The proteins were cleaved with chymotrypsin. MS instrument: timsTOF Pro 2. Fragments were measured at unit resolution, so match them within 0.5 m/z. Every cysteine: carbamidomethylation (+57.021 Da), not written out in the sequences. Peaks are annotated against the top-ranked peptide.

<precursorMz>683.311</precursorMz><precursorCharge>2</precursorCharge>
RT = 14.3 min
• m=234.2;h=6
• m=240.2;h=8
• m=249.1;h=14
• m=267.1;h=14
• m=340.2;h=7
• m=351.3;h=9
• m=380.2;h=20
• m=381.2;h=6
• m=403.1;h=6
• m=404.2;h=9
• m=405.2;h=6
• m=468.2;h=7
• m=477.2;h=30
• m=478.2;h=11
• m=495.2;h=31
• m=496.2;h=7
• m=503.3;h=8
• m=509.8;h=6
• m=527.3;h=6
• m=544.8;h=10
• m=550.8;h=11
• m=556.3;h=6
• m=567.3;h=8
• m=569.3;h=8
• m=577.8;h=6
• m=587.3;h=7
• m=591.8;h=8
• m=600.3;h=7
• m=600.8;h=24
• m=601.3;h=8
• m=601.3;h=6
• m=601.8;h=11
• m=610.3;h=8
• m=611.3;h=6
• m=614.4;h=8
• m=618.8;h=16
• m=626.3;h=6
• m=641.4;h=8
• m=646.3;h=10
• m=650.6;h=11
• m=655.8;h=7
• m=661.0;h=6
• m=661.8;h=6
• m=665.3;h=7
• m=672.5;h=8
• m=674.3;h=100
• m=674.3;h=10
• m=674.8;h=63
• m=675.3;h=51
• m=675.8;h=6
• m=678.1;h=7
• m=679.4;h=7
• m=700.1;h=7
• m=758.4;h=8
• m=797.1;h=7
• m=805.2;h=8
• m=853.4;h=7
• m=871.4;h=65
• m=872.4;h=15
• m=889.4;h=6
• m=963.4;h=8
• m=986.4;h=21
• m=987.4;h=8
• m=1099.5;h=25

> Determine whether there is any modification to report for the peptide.
No, there is none to report.

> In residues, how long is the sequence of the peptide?
The peptide is 11 residues long.

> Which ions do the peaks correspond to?
y3 +HTF at 404.2; y5 +NQ at 646.3; y7 +PQ at 871.4; y8 +D at 986.4; y10^2+ +HL at 618.8; b3 +EHL at 380.2; b4 +D at 495.2; b10^2+ at 600.8; y7-H2O at 853.4; b4-H2O at 477.2; b2-H2O or y2-H2O at 249.1; b2 or y2 at 267.1; y9 or b9 at 1099.5; precursor-H2O^2+ at 674.3; b3 13C at 381.2; b4-H2O 13C at 478.2; b4 13C at 496.2; y7 13C at 872.4; y8 13C at 987.4

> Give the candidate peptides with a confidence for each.
#1 EHLDPQNQHTF: 0.99

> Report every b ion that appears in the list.
b3, b4 and b10.

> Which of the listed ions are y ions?
y3, y5, y7, y8 and y10.